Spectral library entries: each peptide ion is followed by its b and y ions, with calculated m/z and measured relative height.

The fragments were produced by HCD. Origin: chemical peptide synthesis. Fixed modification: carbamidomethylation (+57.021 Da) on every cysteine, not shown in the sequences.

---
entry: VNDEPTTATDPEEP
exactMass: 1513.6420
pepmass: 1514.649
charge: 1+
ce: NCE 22
productMz: [471.209, 828.373, 929.421, 1044.448, 1057.468, 1270.543, 1399.586]
ab: [63, 243, 168, 999, 387, 206, 672]
annotation: ["y4", "b8", "b9", "b10", "y10", "b12", "b13"]

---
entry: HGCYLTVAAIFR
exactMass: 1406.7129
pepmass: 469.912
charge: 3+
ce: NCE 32
productMz: [175.119, 195.088, 218.139, 253.658, 289.176, 316.136, 322.187, 355.118, 366.660, 416.195, 435.271, 451.713, 506.309, 518.182, 577.346, 631.266, 676.414, 732.313, 777.462, 831.382, 890.546, 902.419, 973.456]
ab: [134, 70, 11, 7, 5, 27, 142, 176, 147, 6, 248, 4, 543, 475, 999, 223, 309, 188, 250, 54, 5, 10, 7]
annotation: ["y1", "b2", "y3^2", "y4^2", "y5^2", "b5^2", "y2", "b3", "b6^2", "b7^2", "y3", "b8^2", "y4", "b4", "y5", "b5", "y6", "b6", "y7", "b7", "y8", "b8", "b9"]

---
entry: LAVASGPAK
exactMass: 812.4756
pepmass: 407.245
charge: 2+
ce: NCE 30
productMz: [147.113, 185.128, 218.150, 284.197, 315.203, 372.224, 459.256, 530.293, 629.362, 700.399]
ab: [59, 599, 13, 65, 138, 187, 433, 751, 999, 510]
annotation: ["y1", "b2", "y2", "b3", "y3", "y4", "y5", "y6", "y7", "y8"]

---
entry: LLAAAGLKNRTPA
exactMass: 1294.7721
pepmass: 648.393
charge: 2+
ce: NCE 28
productMz: [187.108, 227.175, 288.155, 298.213, 369.250, 400.243, 428.754, 440.287, 444.257, 464.272, 497.308, 499.791, 504.819, 535.309, 555.343, 558.299, 591.851, 603.870, 610.392, 686.394, 738.487, 799.478, 852.530, 856.500, 927.537, 998.574, 1008.631, 1069.611, 1109.679]
ab: [253, 318, 55, 289, 180, 10, 49, 98, 56, 200, 104, 374, 82, 999, 523, 268, 325, 41, 89, 319, 21, 104, 21, 498, 337, 169, 28, 285, 127]
annotation: ["y2", "b2", "y3", "b3", "b4", "y7^2", "y8^2", "b5", "y4", "y9^2", "b6", "y10^2", "b10^2", "y11^2", "b11^2", "y5", "y12^2", "b12^2", "b7", "y6", "b8", "y7", "b9", "y8", "y9", "y10", "b10", "y11", "b11"]

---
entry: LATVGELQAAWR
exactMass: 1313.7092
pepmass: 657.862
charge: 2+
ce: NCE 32
productMz: [175.119, 185.128, 286.176, 361.198, 372.711, 385.245, 432.235, 437.233, 465.743, 503.272, 565.801, 571.309, 631.331, 684.393, 744.415, 812.451, 873.458, 930.479, 1029.548, 1130.595, 1201.632]
ab: [274, 466, 335, 117, 13, 13, 122, 4, 3, 201, 7, 18, 229, 4, 275, 2, 146, 999, 206, 154, 40]
annotation: ["y1", "b2", "b3", "y2", "y6^2", "b4", "y3", "y7^2", "y8^2", "y4", "y10^2", "b6", "y5", "b7", "y6", "b8", "y7", "y8", "y9", "y10", "y11"]

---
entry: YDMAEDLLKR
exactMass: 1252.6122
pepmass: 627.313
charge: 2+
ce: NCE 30
productMz: [175.119, 279.098, 303.214, 387.229, 410.138, 416.298, 422.748, 481.175, 488.268, 529.382, 545.782, 610.218, 644.409, 725.245, 773.452, 838.329, 844.489, 975.529, 1090.556]
ab: [275, 847, 121, 33, 242, 134, 165, 72, 856, 300, 445, 31, 466, 43, 835, 16, 999, 741, 400]
annotation: ["y1", "b2", "y2", "y6^2", "b3", "y3", "y7^2", "b4", "y8^2", "y4", "y9^2", "b5", "y5", "b6", "y6", "b7", "y7", "y8", "y9"]

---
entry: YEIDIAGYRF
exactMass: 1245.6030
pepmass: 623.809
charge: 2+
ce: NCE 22
productMz: [166.086, 293.113, 322.187, 363.700, 406.197, 477.756, 485.251, 521.224, 541.269, 542.272, 542.277, 613.309, 634.308, 705.345, 726.393, 762.367, 841.420, 925.430, 954.504, 1081.531, 1083.547]
ab: [15, 999, 53, 10, 168, 94, 51, 315, 143, 475, 475, 772, 183, 103, 222, 14, 504, 14, 699, 10, 55]
annotation: ["y1", "b2", "y2", "y6^2", "b3", "y8^2", "y3", "b4", "b9^2", "y4", "y9^2", "y5", "b5", "b6", "y6", "b7", "y7", "b8", "y8", "b9", "y9"]

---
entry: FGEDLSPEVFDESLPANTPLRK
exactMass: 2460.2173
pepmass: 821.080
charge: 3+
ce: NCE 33
productMz: [147.113, 205.097, 334.140, 448.769, 449.167, 513.351, 614.398, 649.283, 728.441, 744.396, 793.930, 799.478, 875.378, 896.531, 906.978, 974.447, 1009.615, 1225.690, 1340.717, 1487.785, 1586.854]
ab: [99, 83, 65, 237, 145, 143, 79, 33, 69, 62, 57, 101, 64, 999, 341, 59, 83, 96, 164, 211, 37]
annotation: ["y1", "b2", "b3", "y8^2", "b4", "y4", "y5", "b6", "y6", "y13^2", "y14^2", "y7", "b8", "y8", "y16^2", "b9", "y9", "y11", "y12", "y13", "y14"]

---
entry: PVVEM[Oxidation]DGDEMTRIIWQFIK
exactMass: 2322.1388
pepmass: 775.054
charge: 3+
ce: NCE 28
productMz: [147.113, 197.128, 260.197, 296.197, 407.265, 425.239, 535.324, 572.275, 687.302, 721.403, 732.905, 801.879, 818.929, 859.350, 876.443, 949.961, 1014.482, 1064.016]
ab: [199, 999, 125, 307, 93, 154, 30, 23, 32, 77, 99, 66, 98, 34, 24, 72, 97, 77]
annotation: ["y1", "b2", "y2", "b3", "y3", "b4", "y4", "b5", "b6", "y5", "y11^2", "b14^2", "y13^2", "b8", "y14^2", "y15^2", "y16^2", "y17^2"]